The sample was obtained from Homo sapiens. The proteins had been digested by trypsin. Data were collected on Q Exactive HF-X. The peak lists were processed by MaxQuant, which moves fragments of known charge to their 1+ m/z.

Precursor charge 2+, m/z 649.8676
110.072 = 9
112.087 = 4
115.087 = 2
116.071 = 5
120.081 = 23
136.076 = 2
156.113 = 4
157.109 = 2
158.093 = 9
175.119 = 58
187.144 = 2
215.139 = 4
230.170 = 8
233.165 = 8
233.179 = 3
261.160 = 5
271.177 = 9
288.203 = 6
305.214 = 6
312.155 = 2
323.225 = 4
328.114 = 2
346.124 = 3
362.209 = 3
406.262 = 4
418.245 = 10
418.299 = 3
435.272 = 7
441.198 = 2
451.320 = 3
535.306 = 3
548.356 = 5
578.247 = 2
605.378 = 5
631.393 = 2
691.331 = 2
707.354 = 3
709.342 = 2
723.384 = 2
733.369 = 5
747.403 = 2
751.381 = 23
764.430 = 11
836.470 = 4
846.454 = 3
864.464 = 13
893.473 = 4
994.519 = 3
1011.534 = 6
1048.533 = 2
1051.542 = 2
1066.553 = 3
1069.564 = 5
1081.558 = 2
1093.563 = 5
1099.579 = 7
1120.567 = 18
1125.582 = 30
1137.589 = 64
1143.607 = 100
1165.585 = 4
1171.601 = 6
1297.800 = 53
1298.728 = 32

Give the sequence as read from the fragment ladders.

Precursor m/z = 649.8676, charge = 2+, neutral mass = 1297.721 Da.

From the C-terminus, the y series, with water plus one proton (19.018) as its origin:
y1 175.119: +156.101 = R
y2 288.203: +113.084 = L/I
y3 435.272: +147.069 = F
y4 548.356: +113.084 = L/I
y6 764.430: +216.074 = a mass that would fit C + L/I, or D + T, or E + S
y7 893.473: +129.043 = E
Interval from the last y ion to the full peptide (MH+): 405.25 = T with the terminal +304.21

Stepping through the b ions from the N-terminus, beginning from a proton (1.007):
b1 406.262: +405.255 = T with the terminal +304.21
b2 535.306: +129.044 = E
b4 751.381: +216.075 = a mass that would fit C + L/I, or D + T, or E + S
b5 864.464: +113.083 = L/I
b6 1011.534: +147.070 = F
MH+ minus water minus the last b ion: 269.18 = a mass that would fit L/I + R

Reading, N- to C-terminus: (tmtpro)-TE[216.075]LFLR (unresolved stretches are given as masses). Mass does not tell L from I, so L stands for either.

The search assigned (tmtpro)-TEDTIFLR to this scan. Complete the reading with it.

- DT: calculated 216.075, observed 216.075
Total: 1297.720 Da calculated, 1297.721 Da from the precursor.

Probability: 99%
Peaks accounted for: 112.087 R-NH3 immonium; 120.081 F immonium; 157.109 y1-H2O; 158.093 y1-NH3; 175.119 y1; 271.177 y2-NH3; 288.203 y2; 305.214 tag ion; 328.114 internal EDT-H2O; 346.124 internal EDT; 362.209 internal TIF; 406.262 b1; 418.245 y3-NH3; 435.272 y3; 535.306 b2; 548.356 y4; 631.393 y5-H2O; 723.384 a4; 733.369 b4-H2O; 747.403 y6-NH3; 751.381 b4; 764.430 y6; 836.470 a5; 846.454 b5-H2O; 864.464 b5; 893.473 y7; 1011.534 b6; 1298.728 p